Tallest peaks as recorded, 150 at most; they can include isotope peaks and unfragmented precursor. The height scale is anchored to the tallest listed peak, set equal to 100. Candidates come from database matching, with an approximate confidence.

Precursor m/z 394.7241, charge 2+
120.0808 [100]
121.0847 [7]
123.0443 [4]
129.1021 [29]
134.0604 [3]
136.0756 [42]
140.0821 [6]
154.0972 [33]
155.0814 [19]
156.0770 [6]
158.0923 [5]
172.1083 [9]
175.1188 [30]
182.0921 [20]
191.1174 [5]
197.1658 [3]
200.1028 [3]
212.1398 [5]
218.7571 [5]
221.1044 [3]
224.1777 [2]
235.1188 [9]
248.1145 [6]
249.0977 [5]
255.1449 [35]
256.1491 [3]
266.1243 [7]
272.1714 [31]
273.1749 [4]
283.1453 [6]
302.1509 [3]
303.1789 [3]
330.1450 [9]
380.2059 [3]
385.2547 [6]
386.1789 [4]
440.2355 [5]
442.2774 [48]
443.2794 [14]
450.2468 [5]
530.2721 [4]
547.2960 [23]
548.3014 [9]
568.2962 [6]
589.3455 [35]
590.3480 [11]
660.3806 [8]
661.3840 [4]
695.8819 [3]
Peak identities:
  120.0808 imm. F
  121.0847 imm. F 13C
  158.0923 y1-NH3
  172.1083 a2
  175.1188 y1
  182.0921 b2-H2O
  200.1028 b2
  255.1449 y2-NH3
  256.1491 y2-NH3 13C
  272.1714 y2
  273.1749 y2 13C
  330.1450 b3-NH3
  385.2547 y3
  386.1789 b4-H2O
  442.2774 y4
  443.2794 y4 13C
  589.3455 y5
  590.3480 y5 13C
  660.3806 y6
  661.3840 y6 13C
Best candidate: QAFGLPR
Conf.: firm
Elemental formula: C36H57N11O9; Calculated monoisotopic mass: 787.4341 Da; Precursor error: -0.5 ppm; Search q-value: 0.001; Protein match: Peroxidase (PROFUN_02873, A0A2P6NRY4); Organism: Planoprotostelium fungivorum; Neutral mass: 787.434 Da

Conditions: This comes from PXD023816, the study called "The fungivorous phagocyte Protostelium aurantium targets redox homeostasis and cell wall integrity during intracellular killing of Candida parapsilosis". Species listed for the study: Lodderomyces parapsilosis and Planoprotostelium fungivorum. Conditions of this sample: material: amoeba trophozoite cytoplasmic granules; medium: 2 mM phosphate buffer with Candida parapsilosis as food; extract: 2% acetic acid extract of membrane pellet, 10 kDa concentrated. Protease: trypsin. Instrument used: Q Exactive HF.